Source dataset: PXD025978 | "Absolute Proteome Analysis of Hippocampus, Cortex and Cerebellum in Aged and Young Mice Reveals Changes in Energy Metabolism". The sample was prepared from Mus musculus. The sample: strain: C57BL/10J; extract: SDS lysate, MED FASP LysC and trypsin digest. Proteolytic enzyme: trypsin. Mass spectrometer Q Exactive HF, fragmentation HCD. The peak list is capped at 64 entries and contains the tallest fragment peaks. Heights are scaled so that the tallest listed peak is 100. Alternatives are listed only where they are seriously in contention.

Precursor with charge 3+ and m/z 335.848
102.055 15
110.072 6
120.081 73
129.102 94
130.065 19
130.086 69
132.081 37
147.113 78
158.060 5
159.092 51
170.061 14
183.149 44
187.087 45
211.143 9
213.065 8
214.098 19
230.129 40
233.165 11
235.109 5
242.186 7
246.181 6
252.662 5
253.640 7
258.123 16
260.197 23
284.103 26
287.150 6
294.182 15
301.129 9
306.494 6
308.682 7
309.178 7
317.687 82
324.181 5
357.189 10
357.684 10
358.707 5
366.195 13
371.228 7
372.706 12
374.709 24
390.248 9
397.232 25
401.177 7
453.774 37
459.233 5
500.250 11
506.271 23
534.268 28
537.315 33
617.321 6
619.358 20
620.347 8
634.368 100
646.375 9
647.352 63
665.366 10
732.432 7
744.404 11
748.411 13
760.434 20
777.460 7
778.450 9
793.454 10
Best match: AWNPFRSK, probability 99%
Modifications: none | Calculated monoisotopic mass: 1004.5192 Da | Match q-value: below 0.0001 | Protein: rRNA 2'-O-methyltransferase fibrillarin (Fbl, P35550) | Taxon: Mus musculus
Labelled peaks: 120.08 [immonium F], 129.10 [y1-H2O], 130.09 [y1-NH3], 147.11 [y1], 159.09 [immonium W], 230.13 [a2], 258.12 [b2], 301.13 [internal WN], 308.68 [y5-H2O++], 309.18 [y5-NH3++], 317.69 [y5++], 366.20 [y6-NH3++], 374.71 [y6++], 390.25 [y3], 459.23 [y7-NH3++], 537.32 [y4], 634.37 [y5], 748.41 [y6]